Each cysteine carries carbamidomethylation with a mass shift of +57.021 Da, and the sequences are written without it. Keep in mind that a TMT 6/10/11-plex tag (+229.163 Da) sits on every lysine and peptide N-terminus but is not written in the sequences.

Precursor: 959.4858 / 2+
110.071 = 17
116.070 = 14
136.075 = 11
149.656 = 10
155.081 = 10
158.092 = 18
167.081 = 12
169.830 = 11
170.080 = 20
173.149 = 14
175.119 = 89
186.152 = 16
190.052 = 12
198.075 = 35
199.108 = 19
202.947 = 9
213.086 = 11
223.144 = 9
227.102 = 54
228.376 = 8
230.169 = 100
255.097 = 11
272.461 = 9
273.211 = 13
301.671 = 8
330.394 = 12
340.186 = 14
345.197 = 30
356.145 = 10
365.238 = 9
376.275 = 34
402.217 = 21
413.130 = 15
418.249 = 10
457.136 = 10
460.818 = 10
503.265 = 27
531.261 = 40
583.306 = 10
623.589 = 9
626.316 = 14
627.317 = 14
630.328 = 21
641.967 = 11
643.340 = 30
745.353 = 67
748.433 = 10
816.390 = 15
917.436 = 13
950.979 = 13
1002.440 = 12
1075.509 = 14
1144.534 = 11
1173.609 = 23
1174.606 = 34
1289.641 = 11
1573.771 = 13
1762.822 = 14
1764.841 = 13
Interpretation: DGEVDATASSIPELER, probability 0.99
Formula: C77[13C]4H133N20[15N]O32 | Theoretical neutral mass: 1916.9530 Da | Mass error: +2.1 ppm | Intensity explained: 49% | Cleavages seen: 10 of 15 | Protein match: Bromodomain adjacent to zinc finger domain protein 2A (BAZ2A, Q9UIF9) | Residues: 1073-1088 | Protein's organism: Homo sapiens
Fragment ions:
* 175.119 = y1
* 643.340 = y5
* 1173.609 = y11
* 1573.771 = y15
* 345.197 = b1
* 402.217 = b2
* 531.261 = b3
* 630.328 = b4
* 745.353 = b5
* 816.390 = b6
* 917.436 = b7
* 1075.509 = b9
* 158.092 = y1-NH3
* 626.316 = y5-NH3
* 1144.534 = b10-H2O
* 503.265 = a3
* 340.186 = int. IPE
* 230.169 = cleaved tag

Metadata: Sample species: Homo sapiens. Sample details: strain: KKU-055; material: biliary tract cancer cells; extract: whole proteome. Proteolytic enzyme: trypsin. Mass spectrometer used: Q Exactive.